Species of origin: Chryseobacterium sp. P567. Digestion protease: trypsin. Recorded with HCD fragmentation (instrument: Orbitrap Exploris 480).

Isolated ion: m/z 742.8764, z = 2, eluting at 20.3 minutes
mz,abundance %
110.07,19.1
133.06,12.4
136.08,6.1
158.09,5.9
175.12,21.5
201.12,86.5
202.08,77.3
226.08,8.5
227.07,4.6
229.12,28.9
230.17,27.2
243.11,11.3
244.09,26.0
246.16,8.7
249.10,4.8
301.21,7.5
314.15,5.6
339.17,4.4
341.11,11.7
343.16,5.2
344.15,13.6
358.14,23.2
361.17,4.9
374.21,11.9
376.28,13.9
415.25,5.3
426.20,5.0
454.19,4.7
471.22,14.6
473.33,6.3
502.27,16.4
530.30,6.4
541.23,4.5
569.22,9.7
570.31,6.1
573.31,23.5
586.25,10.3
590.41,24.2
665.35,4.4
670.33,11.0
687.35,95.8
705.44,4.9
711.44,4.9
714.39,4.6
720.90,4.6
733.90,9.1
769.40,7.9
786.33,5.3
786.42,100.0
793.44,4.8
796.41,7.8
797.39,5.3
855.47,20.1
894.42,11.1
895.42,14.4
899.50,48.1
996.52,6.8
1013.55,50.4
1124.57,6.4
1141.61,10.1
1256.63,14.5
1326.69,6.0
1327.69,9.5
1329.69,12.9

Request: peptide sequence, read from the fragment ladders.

For precursor m/z 742.8764 and charge 2+: neutral mass 1483.738 Da.

y-ion ladder, read starting at the C-terminus, from H2O plus a proton (19.018):
y1 175.12: +156.10 = R
y2 246.16: +71.04 = A
y3 374.21: +128.05 = Q
y4 502.27: +128.06 = Q
y5 573.31: +71.04 = A
y6 687.35: +114.04 = N
y7 786.42: +99.07 = V
y8 899.50: +113.08 = L/I
y9 1013.55: +114.05 = N
y10 1141.61: +128.06 = Q
y11 1256.63: +115.02 = D
Mass difference, last y ion to MH+: 228.12 = a gap (could be D + L/I, or E + V, in either order)

Series: b; read from: N-terminus; start: a proton (1.007):
b2 229.12: +228.11 = a gap (could be D + L/I, or E + V, or M + P, in either order)
b3 344.15: +115.03 = D
b5 586.25: +242.10 = a gap (could be N + Q, in either order)

These singly charged ions give only part of the sequence: <gap 228.11>DQNLVNAQQAR. Leu and Ile weigh the same, so both are written L.

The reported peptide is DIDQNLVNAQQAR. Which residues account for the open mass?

228.11 Da is DI, whose residues add up to 228.111.
Total: 1483.738 Da calculated, 1483.738 Da from the precursor.

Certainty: confident
Annotation: 158.09 y1-NH3, 175.12 y1, 201.12 a2, 229.12 b2, 243.11 internal QN, 244.09 internal DQ, 246.16 y2, 314.15 internal NAQ, 344.15 b3, 358.14 internal DQN, 374.21 y3, 454.19 b4-H2O, 471.22 internal IDQN, 502.27 y4, 569.22 b5-NH3, 573.31 y5, 586.25 b5, 670.33 y6-NH3, 687.35 y6, 769.40 y7-NH3, 786.42 y7, 895.42 b8-NH3, 899.50 y8, 996.52 y9-NH3, 1013.55 y9, 1124.57 y10-NH3, 1141.61 y10, 1256.63 y11